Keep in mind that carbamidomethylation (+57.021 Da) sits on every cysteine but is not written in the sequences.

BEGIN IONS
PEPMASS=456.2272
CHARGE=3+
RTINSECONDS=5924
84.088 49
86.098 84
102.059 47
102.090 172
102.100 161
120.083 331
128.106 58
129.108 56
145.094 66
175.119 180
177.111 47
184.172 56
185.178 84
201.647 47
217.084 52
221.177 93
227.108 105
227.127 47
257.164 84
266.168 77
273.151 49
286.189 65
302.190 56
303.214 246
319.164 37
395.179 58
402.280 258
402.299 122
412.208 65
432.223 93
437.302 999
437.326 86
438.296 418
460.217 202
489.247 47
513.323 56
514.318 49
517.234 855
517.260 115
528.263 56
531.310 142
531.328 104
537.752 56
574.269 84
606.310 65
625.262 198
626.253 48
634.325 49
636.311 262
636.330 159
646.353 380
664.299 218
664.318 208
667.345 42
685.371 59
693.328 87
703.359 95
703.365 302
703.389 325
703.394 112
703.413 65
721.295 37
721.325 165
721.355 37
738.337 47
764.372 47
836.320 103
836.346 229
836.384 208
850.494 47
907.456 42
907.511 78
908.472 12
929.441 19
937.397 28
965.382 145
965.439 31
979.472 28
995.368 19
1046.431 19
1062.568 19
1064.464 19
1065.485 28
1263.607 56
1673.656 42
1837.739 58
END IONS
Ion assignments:
175.119,y1 +R
303.214,y2 +K
402.280,y3 +V
201.647,y3^2
531.328,y4 +E
266.168,y4^2
646.353,y5 +D
703.365,y6 +G
907.456,y8 +GF
460.217,b4
517.234,b5 +G
664.299,b6 +F
721.325,b7 +G
836.346,b8 +D
965.382,b9 +E
1064.464,b10 +V
286.189,y2-NH3
513.323,y4-H2O
514.318,y4-NH3
257.164,y4-H2O^2
685.371,y6-H2O
227.108,b2-NH3
1046.431,b10-H2O
432.223,a4
489.247,a5
636.311,a6
693.328,a7
937.397,a9
217.084,SE internal
120.083,immonium F
908.472,y8+i
Hits: {"SRSEGFGDEVKR": "99%"}
Mods: none; Formula: C56H91N19O21; Calculated mass: 1365.6637 Da; Precursor mass error: -2.9 ppm; Cleavages seen: 8 of 11; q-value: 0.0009; From protein: Glutamyl-tRNA(Gln) amidotransferase subunit A (gatA, P56114); Organism: Helicobacter pylori; Measured neutral mass: 1365.660 Da; Order not shown by the fragments: S1-E4

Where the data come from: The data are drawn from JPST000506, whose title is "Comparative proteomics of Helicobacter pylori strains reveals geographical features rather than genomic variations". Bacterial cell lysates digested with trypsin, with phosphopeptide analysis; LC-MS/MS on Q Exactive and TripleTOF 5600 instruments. Sample conditions: organism: Helicobacter pylori. Digestion was done with trypsin.